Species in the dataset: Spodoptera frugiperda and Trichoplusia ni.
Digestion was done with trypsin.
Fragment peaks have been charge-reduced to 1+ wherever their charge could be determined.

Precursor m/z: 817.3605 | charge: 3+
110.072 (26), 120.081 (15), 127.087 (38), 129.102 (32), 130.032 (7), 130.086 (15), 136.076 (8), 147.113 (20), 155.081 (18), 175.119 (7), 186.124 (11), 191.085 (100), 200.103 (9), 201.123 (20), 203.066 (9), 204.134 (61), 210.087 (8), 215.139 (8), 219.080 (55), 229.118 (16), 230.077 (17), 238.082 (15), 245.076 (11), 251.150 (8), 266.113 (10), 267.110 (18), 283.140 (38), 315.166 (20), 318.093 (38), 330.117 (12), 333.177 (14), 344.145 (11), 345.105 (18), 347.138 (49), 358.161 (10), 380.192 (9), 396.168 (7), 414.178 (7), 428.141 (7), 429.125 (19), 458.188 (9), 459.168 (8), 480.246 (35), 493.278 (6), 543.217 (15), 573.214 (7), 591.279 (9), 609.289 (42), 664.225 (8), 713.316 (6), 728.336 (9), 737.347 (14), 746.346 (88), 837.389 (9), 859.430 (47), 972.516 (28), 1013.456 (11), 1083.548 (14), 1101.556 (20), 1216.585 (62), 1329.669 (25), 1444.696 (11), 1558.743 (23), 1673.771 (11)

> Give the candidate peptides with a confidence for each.
M(+15.99)AQSDDLDNDIDELLHEFEGK (confidence 99%)

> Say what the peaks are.
ion	m/z
imm H	110.072
imm F	120.081
y1-H2O	129.102
y1-NH3	130.086
y1	147.113
b2-CH4SO	155.081
y2-H2O	186.124
a2	191.085
AQ internal	200.103
DL-CO internal	201.123
SD internal	203.066
y2	204.134
b2	219.080
DL internal	229.118
DN internal	230.077
DE internal	245.076
LH internal	251.150
HE internal	267.110
b3-CH4SO	283.140
y3-H2O	315.166
SDD internal	318.093
y3	333.177
DDL internal	344.145
DND internal	345.105
b3	347.138
IDE internal	358.161
LHE internal	380.192
HEF-H2O internal	396.168
HEF internal	414.178
DLDN internal	458.188
y4	480.246
ELLH internal	493.278
HEFE internal	543.217
y5-H2O	591.279
y5	609.289
b6	664.225
b7-CH4SO	713.316
y6-H2O	728.336
y6	746.346
y14++	837.389
y7	859.430
y8	972.516
y9-H2O	1083.548
y9	1101.556
y10	1216.585
y11	1329.669
y12	1444.696
y13	1558.743
y14	1673.771

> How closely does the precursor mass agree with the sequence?
The theoretical value, m/z 817.3603, yields a relative error of +0.2 ppm.

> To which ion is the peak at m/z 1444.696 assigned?
The peak at m/z 1444.696 comes from y12, that is, the last 12 residues (DIDELLHEFEGK), charge 1+.

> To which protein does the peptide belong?
RNA polymerase II subunit A C-terminal domain phosphatase SSU72 (LOC118263316, A0A9R0CVY8, Spodoptera frugiperda), residues 160 to 180 (not unique: other genes encoding it, 2).

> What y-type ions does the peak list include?
y1, y2, y3, y4, y5, y6, y7, y8, y9, y10, y11, y12, y13 and y14.